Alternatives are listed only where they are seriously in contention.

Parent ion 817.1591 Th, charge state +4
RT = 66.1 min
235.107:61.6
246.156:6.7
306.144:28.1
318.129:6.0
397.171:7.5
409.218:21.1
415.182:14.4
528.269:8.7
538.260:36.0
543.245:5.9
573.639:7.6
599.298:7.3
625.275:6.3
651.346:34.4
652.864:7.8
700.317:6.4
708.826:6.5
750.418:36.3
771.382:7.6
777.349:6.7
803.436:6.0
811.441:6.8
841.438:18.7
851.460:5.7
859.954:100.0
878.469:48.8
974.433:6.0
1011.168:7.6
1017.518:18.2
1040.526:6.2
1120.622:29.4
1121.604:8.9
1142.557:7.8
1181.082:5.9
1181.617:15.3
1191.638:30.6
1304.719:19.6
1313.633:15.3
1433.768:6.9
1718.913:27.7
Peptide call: SFASQQQKPEDSTIPSTELAK[GG]QVIEYAR 0.90
Modified residues: a diglycine remnant of ubiquitin on K21
Monoisotopic mass: 3264.6262 Da
Mass error: -5.8 ppm
Explained intensity: 79%
Backbone bonds with an ion: 16 of 27
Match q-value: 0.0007
Taxon: Mus musculus
Residues whose order the peaks leave open: S1-F2, S4-Q7, P9-I14, S16-T17, A27-R28
Assignments:
235.107:61.6 <b2>
246.156:6.7 <y2>
306.144:28.1 <b3>
318.129:6.0 <internal STE>
397.171:7.5 <unassigned>
409.218:21.1 <y3>
415.182:14.4 <internal PSTE>
528.269:8.7 <unassigned>
538.260:36.0 <y4>
543.245:5.9 <unassigned>
573.639:7.6 <y14^3+>
599.298:7.3 <internal PSTELA>
625.275:6.3 <unassigned>
651.346:34.4 <y5>
652.864:7.8 <y10^2+>
700.317:6.4 <unassigned>
708.826:6.5 <b13-H2O^2+>
750.418:36.3 <y6>
771.382:7.6 <unassigned>
777.349:6.7 <b7>
803.436:6.0 <unassigned>
811.441:6.8 <y13^2+>
841.438:18.7 <unassigned>
851.460:5.7 <unassigned>
859.954:100.0 <y14^2+>
878.469:48.8 <y7>
974.433:6.0 <unassigned>
1011.168:7.6 <y26^3+>
1017.518:18.2 <unassigned>
1040.526:6.2 <unassigned>
1120.622:29.4 <y8>
1121.604:8.9 <unassigned>
1142.557:7.8 <unassigned>
1181.082:5.9 <y20^2+>
1181.617:15.3 <unassigned>
1191.638:30.6 <y9>
1304.719:19.6 <y10>
1313.633:15.3 <unassigned>
1433.768:6.9 <y11>
1718.913:27.7 <y14>

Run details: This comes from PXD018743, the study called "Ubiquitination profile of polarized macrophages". This one is from Mus musculus. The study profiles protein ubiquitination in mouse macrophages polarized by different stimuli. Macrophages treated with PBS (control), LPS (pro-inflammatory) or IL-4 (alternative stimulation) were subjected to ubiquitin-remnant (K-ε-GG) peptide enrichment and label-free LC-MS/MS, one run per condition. Recorded for this sample: material: macrophages; treatment: interleukin-4; extract: K-ε-GG ubiquitin remnant peptide enrichment. enzyme=trypsin. Instrument = Q Exactive; fragmentation = HCD.